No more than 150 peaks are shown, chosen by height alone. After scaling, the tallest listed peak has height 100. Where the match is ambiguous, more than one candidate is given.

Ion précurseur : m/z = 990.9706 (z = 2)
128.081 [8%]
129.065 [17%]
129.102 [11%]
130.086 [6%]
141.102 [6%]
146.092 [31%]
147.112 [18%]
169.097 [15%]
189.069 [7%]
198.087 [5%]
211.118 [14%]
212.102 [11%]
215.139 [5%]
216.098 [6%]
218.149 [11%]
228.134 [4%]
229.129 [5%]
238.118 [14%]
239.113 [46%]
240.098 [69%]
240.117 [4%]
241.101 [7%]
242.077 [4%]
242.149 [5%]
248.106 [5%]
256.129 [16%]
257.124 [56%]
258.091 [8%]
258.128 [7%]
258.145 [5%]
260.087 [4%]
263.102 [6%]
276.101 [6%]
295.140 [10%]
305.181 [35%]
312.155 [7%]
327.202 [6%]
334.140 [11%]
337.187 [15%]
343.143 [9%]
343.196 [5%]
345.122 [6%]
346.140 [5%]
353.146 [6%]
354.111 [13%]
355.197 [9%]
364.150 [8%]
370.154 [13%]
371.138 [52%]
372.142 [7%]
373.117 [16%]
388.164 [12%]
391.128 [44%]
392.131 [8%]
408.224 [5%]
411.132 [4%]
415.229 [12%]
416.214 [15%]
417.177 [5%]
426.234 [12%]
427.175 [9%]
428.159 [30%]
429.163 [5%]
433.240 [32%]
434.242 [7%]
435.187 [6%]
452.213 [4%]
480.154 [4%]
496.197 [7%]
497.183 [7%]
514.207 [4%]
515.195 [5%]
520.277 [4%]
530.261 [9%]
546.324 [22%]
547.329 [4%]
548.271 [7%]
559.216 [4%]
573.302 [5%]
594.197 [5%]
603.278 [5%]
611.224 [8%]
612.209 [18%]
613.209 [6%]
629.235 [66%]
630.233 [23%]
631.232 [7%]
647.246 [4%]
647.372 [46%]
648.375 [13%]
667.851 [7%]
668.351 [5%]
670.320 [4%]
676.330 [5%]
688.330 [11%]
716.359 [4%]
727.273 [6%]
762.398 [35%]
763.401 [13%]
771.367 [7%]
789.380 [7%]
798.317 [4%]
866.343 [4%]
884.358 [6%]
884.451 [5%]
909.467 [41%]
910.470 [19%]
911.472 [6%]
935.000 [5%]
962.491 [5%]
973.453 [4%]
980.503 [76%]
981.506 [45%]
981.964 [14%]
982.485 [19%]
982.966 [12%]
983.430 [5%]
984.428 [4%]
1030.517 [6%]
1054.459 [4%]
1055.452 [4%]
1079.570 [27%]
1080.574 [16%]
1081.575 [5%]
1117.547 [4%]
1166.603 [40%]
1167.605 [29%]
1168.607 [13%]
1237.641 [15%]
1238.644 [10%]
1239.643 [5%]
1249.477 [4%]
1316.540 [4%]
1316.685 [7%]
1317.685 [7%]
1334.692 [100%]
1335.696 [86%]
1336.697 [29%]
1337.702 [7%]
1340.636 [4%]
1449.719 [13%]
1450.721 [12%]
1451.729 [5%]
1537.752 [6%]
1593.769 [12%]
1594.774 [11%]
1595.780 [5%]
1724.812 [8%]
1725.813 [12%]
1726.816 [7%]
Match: QQMGSDPASVAFDTLQSAK - 0.99
PTMs: none
Calculated monoisotopic mass: 1979.9259 Da
Precursor mass error: +0.4 ppm
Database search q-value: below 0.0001
Precursor neutral mass: 1979.927 Da
Order taken from the database: G4-S5
Assignments:
y1-H2O+: 129.102
y1-NH3+: 130.086
int. PA-CO: 141.102
y1+: 147.112
int. PA: 169.097
int. MG: 189.069
int. QS-H2O: 198.087
int. TL: 215.139
int. QS: 216.098
y2+: 218.149
a2+: 229.129
int. PAS-H2O: 238.118
b2-H2O+: 239.113
b2-NH3+: 240.098
b2-H2O+ iso1: 240.117
b2-NH3+ iso1: 241.101
int. GSD-H2O: 242.077
int. LQ: 242.149
int. PAS: 256.129
b2+: 257.124
int. MGS-H2O: 258.091
b2+ iso1: 258.128
int. ASV: 258.145
int. GSD: 260.087
int. FD: 263.102
int. MGS: 276.101
y3+: 305.181
int. AFD: 334.140
int. TLQ: 343.196
int. FDT-H2O: 346.140
int. PASV: 355.197
int. FDT: 364.150
b3-H2O+: 370.154
b3-NH3+: 371.138
b3-NH3+ iso1: 372.142
b3+: 388.164
int. MGSD: 391.128
int. MGSD iso1: 392.131
y4-H2O+: 415.229
y4-NH3+: 416.214
int. PASVA: 426.234
b4-H2O+: 427.175
b4-NH3+: 428.159
b4-NH3+ iso1: 429.163
y4+: 433.240
y4+ iso1: 434.242
int. AFDT: 435.187
b5-H2O+: 514.207
b5-NH3+: 515.195
y5+: 546.324
y5+ iso1: 547.329
int. PASVAF: 573.302
b6-H2O+: 629.235
b6-H2O+ iso1: 630.233
b6-H2O+ iso2: 631.232
b6+: 647.246
y6+: 647.372
y6+ iso1: 648.375
y13++: 667.851
y13++ iso1: 668.351
y14-H2O++: 716.359
b7-NH3+: 727.273
y7+: 762.398
y7+ iso1: 763.401
b9-H2O+: 884.358
y8+: 909.467
y8+ iso1: 910.470
y8+ iso2: 911.472
y9-H2O+: 962.491
y9+: 980.503
y9+ iso1: 981.506
prec-H2O++: 981.964
b10-H2O+: 983.430
b10-H2O+ iso1: 984.428
b11-H2O+: 1054.459
y10+: 1079.570
y10+ iso1: 1080.574
y10+ iso2: 1081.575
y11+: 1166.603
y11+ iso1: 1167.605
y11+ iso2: 1168.607
y12+: 1237.641
y12+ iso1: 1238.644
y12+ iso2: 1239.643
y13-H2O+: 1316.685
y13-H2O+ iso1: 1317.685
y13+: 1334.692
y13+ iso1: 1335.696
y13+ iso2: 1336.697
y13+ iso3: 1337.702
y14+: 1449.719
y14+ iso1: 1450.721
y14+ iso2: 1451.729
y16+: 1593.769
y16+ iso1: 1594.774
y16+ iso2: 1595.780
y17+: 1724.812
y17+ iso1: 1725.813
y17+ iso2: 1726.816

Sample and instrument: This one is from Prevotella intermedia ATCC 25611 = DSM 20706. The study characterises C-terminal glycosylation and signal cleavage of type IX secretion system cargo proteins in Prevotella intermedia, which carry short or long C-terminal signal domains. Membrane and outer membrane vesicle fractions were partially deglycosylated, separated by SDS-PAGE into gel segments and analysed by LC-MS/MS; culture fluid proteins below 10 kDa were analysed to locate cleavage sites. Conditions of this sample: strain: ATCC 25611; medium: brain-heart infusion and tryptic soy broth with hemin, vitamin K and cysteine; time: 24 h growth. Cleaved with trypsin. Which instrument? Orbitrap Fusion Lumos.